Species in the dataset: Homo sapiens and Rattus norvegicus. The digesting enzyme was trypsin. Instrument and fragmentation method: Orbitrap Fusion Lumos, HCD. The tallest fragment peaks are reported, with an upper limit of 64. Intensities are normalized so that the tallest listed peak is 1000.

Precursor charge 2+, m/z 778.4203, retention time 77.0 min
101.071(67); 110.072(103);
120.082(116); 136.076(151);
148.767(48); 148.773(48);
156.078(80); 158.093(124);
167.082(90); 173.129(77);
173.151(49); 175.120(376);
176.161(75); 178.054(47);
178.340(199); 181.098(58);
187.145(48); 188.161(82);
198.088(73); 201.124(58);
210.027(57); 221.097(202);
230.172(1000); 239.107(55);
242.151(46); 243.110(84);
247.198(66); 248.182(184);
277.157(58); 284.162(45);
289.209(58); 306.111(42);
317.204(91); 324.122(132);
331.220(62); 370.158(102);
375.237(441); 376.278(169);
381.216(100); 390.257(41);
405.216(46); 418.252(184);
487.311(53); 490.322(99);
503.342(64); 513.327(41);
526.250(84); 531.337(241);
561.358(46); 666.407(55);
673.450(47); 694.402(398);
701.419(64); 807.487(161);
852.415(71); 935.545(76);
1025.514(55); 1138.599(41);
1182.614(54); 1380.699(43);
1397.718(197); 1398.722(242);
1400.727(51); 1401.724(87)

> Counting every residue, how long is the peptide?
Residues: 11.

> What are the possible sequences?
(tmt)-STLYLQMDSLR
Reliability: secure, 99%

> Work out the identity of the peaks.
Imm-Q 101.071
Imm-Y 136.076
y1-NH3 158.093
y1 175.120
tag ion 230.172
a1 289.209
b1 317.204
y3 375.237
a2 390.257
int(YLQ) 405.216
b2 418.252
a3 503.342
b3-H2O 513.327
b3 531.337
a4 666.407
b4 694.402
b5 807.487
b6 935.545
y8 1025.514
y9 1138.599